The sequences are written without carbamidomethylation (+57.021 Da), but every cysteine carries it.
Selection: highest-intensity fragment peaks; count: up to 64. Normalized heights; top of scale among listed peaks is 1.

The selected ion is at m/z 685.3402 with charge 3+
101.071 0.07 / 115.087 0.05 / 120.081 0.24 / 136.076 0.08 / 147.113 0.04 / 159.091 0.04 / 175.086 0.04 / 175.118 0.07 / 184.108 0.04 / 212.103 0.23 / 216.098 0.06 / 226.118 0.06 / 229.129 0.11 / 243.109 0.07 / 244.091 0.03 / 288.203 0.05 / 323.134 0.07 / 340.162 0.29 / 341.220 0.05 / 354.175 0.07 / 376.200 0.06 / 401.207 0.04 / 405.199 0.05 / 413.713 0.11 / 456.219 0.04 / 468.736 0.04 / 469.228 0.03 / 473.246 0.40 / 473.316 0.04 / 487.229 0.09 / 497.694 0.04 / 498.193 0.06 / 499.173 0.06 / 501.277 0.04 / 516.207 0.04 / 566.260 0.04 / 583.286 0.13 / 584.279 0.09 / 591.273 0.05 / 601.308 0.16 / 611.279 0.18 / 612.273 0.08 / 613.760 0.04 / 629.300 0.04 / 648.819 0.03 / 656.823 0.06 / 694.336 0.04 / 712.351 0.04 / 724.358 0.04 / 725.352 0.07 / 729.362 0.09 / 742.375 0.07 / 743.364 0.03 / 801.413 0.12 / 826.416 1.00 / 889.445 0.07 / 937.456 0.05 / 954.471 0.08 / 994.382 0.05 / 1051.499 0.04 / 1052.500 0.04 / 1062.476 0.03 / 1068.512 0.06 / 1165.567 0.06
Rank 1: EGSQNLLFPNQPQQPNSR 99%
Formula: C87H136N28O30
Precursor error: +0.5 ppm
Matched intensity: 81%
Bond coverage: 12 of 17
Identified fragments:
175.118,y1
376.200,y3
473.246,y4
601.308,y5
729.362,y6
826.416,y7
413.713,y7^2
954.471,y8
1068.512,y9
1165.567,y10
583.286,y10^2
656.823,y11^2
516.207,b5
629.300,b6
742.375,b7
889.445,b8
456.219,y4-NH3
584.279,y5-NH3
712.351,y6-NH3
405.199,y7-NH3^2
937.456,y8-NH3
468.736,y8-H2O^2
469.228,y8-NH3^2
1051.499,y9-NH3
498.193,b5-H2O
499.173,b5-NH3
611.279,b6-H2O
612.273,b6-NH3
724.358,b7-H2O
725.352,b7-NH3
184.108,internal-PN-CO
212.103,internal-PN
216.098,internal-SQ
226.118,internal-QP
243.109,internal-QN
340.162,internal-PNQ
341.220,internal-NLL
354.175,internal-QPQ
487.229,internal-FPNQ
101.071,imm(Q)
120.081,imm(F)
1052.500,y9-NH3 isotope

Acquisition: The study covers Mus musculus and Rattus norvegicus. Sample conditions: genotype: T178B knockdown (shRNA); treatment: affinity purification with anti-PTPRS; method: Q Exactive HF-X, HCD top25. enzyme=trypsin.